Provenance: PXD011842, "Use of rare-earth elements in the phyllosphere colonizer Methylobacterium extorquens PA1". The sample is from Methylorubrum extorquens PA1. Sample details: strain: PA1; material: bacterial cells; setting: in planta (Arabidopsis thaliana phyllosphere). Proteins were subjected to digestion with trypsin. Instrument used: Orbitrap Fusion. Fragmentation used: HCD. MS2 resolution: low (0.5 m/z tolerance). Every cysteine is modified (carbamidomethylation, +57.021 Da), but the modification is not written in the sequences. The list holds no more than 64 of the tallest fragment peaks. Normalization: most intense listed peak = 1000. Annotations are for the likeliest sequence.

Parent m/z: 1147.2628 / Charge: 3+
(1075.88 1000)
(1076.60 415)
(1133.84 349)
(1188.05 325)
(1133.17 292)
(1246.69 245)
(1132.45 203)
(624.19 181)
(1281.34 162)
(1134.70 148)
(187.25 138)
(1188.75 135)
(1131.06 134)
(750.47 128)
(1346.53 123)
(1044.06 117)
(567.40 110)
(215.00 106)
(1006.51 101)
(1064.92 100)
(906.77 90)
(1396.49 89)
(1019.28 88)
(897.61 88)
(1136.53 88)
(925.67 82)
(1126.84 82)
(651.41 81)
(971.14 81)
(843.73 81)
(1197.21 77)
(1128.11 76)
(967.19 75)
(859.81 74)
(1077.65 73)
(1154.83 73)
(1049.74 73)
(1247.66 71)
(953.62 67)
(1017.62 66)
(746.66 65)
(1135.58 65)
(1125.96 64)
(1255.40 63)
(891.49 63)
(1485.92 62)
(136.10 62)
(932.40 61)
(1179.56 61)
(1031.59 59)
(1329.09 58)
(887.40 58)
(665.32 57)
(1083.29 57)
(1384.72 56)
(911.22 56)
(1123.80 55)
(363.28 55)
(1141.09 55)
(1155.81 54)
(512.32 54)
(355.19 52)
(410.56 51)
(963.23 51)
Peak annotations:
1075.88 → y21++ or y31+++
1133.84 → y11
1246.69 → y12
1132.45 → y22++
624.19 → y12++
1281.34 → y25++
1134.70 → y11 iso1
187.25 → a2
750.47 → b7
567.40 → y11++
215.00 → b2
897.61 → y26+++
651.41 → b6
1247.66 → y12 iso1
136.10 → imm. Y
932.40 → b9-H2O
1031.59 → b10-H2O
Likeliest peptide: TLYSGEVEAVQLPGSEGEM[+15.9949]TVLPGHAPVLTTLK
Posterior probability: 0.90
Modifications: oxidation on M19
Elemental formula: C152H247N37O51S
Precursor error: +2.1 ppm
Share of listed intensity explained: 43%
Bond coverage: 7 of 32
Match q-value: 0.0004
Source protein: ATP synthase epsilon chain (atpC, A0A1S1P610)
Protein's organism: Methylorubrum extorquens
Residues whose order the peaks leave open: T1-L2, Y3-E6, A9-Q11, L12-V21, P23-K33